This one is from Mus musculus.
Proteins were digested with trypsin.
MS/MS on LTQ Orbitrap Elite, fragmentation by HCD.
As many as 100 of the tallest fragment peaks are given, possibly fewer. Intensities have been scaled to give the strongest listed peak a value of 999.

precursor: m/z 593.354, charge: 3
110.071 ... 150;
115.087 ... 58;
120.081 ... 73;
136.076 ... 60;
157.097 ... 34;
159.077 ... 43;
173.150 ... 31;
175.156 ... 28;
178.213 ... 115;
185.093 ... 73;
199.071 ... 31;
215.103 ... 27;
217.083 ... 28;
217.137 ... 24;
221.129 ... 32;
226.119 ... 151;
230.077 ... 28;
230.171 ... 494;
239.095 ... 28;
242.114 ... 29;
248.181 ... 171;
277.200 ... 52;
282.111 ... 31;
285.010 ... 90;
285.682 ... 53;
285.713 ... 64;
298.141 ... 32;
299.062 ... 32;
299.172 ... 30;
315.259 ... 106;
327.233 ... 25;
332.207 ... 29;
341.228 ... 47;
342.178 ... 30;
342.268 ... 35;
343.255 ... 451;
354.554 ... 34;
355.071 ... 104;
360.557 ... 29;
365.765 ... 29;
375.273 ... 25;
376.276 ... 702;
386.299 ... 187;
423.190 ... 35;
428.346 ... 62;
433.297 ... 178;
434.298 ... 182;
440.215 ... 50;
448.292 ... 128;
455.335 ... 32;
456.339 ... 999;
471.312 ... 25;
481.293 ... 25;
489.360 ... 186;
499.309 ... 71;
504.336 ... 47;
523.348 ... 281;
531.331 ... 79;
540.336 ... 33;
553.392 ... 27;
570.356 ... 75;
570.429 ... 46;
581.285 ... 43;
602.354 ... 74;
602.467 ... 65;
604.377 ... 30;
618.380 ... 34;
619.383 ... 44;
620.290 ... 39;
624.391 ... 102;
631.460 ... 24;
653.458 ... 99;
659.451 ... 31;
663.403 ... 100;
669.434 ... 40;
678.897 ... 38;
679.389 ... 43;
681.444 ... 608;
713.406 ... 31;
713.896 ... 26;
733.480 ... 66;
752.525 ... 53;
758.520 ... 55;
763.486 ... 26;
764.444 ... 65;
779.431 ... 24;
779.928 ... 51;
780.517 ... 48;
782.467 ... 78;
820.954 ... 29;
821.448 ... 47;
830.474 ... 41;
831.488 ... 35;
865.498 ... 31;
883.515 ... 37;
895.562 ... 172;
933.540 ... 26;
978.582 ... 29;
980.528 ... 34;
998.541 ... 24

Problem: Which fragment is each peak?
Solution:
y1 +K[+229.1629]	376.276
y2 +F	523.348
y3 +T	624.391
y5 +TG	782.467
y6 +T	883.515
y7 +D	998.541
b1 +[+229.1629]-L	343.255
b2 +L	456.339
b3 +P	553.392
b4 +Q	681.444
b5 +V	780.517
b6 +D	895.562
y4-H2O	663.403
y4-H2O++	332.207
y5-H2O	764.444
y6-H2O	865.498
y7-H2O	980.528
b5-NH3	763.486
b7-H2O	978.582
a1	315.259
a2	428.346
a4	653.458
a5	752.525
int(TG)	159.077
int(DT-H2O)	199.071
int(VD)	215.103
int(DT)	217.083
int(PQ)	226.119
int(PQVD)	440.215
immonium F	120.081
cleaved tag	230.171

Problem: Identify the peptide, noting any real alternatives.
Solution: [+229.1629]-LLPQVDTTGTFK[+229.1629] [0.99]

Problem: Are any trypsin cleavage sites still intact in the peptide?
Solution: Missed sites: 0.

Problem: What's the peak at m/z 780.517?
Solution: Peak at m/z 780.517, assigned b5: the first 5 residues (LLPQV), charge 1+.

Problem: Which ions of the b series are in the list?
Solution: b1, b2, b3, b4, b5 and b6.